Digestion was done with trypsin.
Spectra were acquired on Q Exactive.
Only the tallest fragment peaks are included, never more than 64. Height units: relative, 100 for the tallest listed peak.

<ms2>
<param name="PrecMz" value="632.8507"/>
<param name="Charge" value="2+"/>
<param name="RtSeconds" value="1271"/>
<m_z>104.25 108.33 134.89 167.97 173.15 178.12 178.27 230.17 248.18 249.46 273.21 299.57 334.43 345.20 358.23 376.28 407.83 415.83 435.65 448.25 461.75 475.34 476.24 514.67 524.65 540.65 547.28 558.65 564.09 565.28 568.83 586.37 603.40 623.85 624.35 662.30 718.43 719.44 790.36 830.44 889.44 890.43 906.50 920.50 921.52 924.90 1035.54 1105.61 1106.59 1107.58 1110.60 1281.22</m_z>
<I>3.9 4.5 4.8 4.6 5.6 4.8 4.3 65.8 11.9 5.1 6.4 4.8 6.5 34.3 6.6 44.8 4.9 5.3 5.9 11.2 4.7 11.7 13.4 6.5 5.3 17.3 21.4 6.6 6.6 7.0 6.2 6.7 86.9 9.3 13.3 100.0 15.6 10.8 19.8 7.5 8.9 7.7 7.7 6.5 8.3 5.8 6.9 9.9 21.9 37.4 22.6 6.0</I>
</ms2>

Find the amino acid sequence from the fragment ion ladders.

Precursor m/z 632.8507 at 2+ works out to 1263.687 Da neutral mass.

y ions: C-terminus first, starting mass water plus a proton (19.018):
y1 376.28: +357.26 = K(+229.16)
y2 475.34: +99.06 = V
y3 603.40: +128.06 = Q
y4 718.43: +115.03 = a gap consistent with D
y6 920.50: +202.07 = a gap that may be A + M, or D + S (this step gives no order)
Spacing between the final y ion and MH+: 344.19 = D with the terminal +229.16

Series: b; read from: N-terminus; start: a proton (1.007):
b1 345.20: +344.19 = D with the terminal +229.16
b2 476.24: +131.04 = M
b3 547.28: +71.04 = A
b4 662.30: +115.02 = a gap consistent with D
b5 790.36: +128.06 = Q
Remaining mass between the last b ion and MH+ - H2O: 456.32 = a gap that may be K(+229.16) + V (this step gives no order)

Reading, N- to C-terminus: [TMT6plex]-DMA<gap 115.02>QVK[TMT6plex] (unresolved stretches are given as masses).

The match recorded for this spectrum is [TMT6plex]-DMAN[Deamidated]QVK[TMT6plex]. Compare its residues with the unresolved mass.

The gap of 115.02 is N[Deamidated], calculated 115.027.
The whole peptide comes to 1263.690 Da, against 1263.687 measured.

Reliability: very strong
Ions assigned:
230.17  tag ion
345.20  b1
376.28  y1
448.25  a2
475.34  y2
476.24  b2
547.28  b3
586.37  y3-NH3
603.40  y3
623.85  p-H2O^2+
624.35  p-H2O^2+ M+1
662.30  b4
718.43  y4
790.36  b5
920.50  y6